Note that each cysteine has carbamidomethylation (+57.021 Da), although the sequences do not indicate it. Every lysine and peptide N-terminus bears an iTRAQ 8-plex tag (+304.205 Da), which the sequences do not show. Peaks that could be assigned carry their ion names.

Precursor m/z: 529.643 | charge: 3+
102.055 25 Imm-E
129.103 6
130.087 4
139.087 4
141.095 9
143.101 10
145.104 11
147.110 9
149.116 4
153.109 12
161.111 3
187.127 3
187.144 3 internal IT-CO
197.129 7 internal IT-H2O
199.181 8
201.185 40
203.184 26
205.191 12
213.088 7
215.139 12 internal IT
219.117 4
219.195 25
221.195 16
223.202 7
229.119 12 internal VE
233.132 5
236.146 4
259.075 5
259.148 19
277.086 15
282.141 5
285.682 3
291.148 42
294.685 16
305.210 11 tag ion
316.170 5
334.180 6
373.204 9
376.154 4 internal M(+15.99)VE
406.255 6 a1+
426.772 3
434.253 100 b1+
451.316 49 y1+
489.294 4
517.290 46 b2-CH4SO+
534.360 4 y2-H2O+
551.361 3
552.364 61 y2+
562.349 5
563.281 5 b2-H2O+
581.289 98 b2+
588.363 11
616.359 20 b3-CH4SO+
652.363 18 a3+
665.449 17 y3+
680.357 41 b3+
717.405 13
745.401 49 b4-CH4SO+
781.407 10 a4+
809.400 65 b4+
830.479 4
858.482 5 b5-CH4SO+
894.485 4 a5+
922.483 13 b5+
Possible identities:
1) EM(+15.99)VEIITK [90%]
PTMs: oxidation on M2 | Chemical formula: C56[13C]14H123N15[15N]2O21S | Calculated monoisotopic mass: 1585.9211 Da | Backbone bonds with an ion: 7 of 7 | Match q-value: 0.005 | Residues whose order the peaks leave open: none

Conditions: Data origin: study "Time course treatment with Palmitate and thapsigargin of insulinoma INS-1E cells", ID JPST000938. Organism of origin: Rattus rattus. The proteins underwent trypsin digestion. Which instrument and fragmentation? LTQ Orbitrap Velos and HCD.